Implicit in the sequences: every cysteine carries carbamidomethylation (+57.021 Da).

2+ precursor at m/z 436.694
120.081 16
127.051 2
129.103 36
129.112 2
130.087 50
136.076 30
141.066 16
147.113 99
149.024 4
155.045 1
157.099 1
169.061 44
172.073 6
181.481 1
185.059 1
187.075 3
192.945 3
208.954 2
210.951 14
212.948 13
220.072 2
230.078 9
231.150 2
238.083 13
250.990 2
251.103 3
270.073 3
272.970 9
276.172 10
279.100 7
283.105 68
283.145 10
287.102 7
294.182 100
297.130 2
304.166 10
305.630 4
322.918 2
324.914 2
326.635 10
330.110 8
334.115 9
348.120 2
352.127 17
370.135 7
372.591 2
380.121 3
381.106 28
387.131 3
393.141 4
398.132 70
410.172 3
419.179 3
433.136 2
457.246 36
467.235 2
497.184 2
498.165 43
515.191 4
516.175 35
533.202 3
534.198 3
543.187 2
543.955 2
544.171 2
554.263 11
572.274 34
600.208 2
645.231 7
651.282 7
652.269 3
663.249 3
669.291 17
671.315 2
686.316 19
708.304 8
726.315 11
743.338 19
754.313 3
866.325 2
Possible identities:
1. EGNDYFK (99%)
Modified residues: none | Formula: C39H53N9O14 | Share of listed intensity explained: 67% | Cleavages seen: 6 of 6 | Source protein: Tetratricopeptide repeat protein 4 (TTC4, O95801) | Protein positions: 85-91 | Protein's organism: Homo sapiens | Precursor neutral mass: 871.373 Da | Residues the ladder does not order: none
Explained peaks:
| m/z | ion |
|---|---|
| 147.11 | y1 |
| 294.18 | y2 |
| 457.25 | y3 |
| 572.27 | y4 |
| 686.32 | y5 |
| 743.34 | y6 |
| 129.10 | y1-H2O |
| 130.09 | y1-NH3 |
| 276.17 | y2-H2O |
| 554.26 | y4-H2O |
| 669.29 | y5-NH3 |
| 726.32 | y6-NH3 |
| 169.06 | b2-H2O |
| 283.11 | b3-H2O |
| 398.13 | b4-H2O |
| 172.07 | GN internal |
| 230.08 | ND internal |
| 251.10 | DY-CO internal |
| 279.10 | DY internal |
| 287.10 | GND internal |
| 393.14 | NDY internal |
| 120.08 | F immonium |
| 136.08 | Y immonium |

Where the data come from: Material from Homo sapiens was analysed. The spectra were recorded with HCD fragmentation.